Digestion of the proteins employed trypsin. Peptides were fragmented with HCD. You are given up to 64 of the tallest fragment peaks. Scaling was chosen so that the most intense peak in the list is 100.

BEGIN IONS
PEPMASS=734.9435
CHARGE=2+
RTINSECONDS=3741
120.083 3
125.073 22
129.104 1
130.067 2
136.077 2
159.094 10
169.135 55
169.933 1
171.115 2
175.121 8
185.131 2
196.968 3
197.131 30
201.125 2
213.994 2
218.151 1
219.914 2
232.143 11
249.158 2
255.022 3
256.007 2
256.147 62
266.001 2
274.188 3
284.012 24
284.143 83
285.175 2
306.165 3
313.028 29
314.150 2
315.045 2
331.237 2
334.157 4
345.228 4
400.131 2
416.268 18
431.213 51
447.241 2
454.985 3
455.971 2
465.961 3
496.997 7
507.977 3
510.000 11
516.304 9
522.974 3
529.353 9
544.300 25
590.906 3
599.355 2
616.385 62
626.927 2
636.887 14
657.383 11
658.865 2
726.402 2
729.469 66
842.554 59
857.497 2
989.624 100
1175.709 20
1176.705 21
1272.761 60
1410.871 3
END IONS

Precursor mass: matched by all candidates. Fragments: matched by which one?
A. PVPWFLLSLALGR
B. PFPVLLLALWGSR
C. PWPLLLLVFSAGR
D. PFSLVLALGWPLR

A, peptide PVPWFLLSLALGR.

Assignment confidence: 98%
Annotated peaks:
989.624	y9+
284.143	internal PW
729.469	y7+
616.385	y6+
256.147	internal PW-CO
1272.761	y11+
842.554	y8+
169.135	a2+
431.213	internal PWF
197.131	b2+
544.300	internal PWFL
1176.705	y10+ M+1
1175.709	y10+
416.268	y4+
636.887	y11++
657.383	internal PWFLL
232.143	y2+
159.094	imm. W
529.353	y5+
175.121	y1+
345.228	y3+
334.157	internal WF
306.165	internal WF-CO
120.083	imm. F
185.131	internal LA
599.355	y6-NH3+
447.241	internal WFL
171.115	internal LG
201.125	internal LS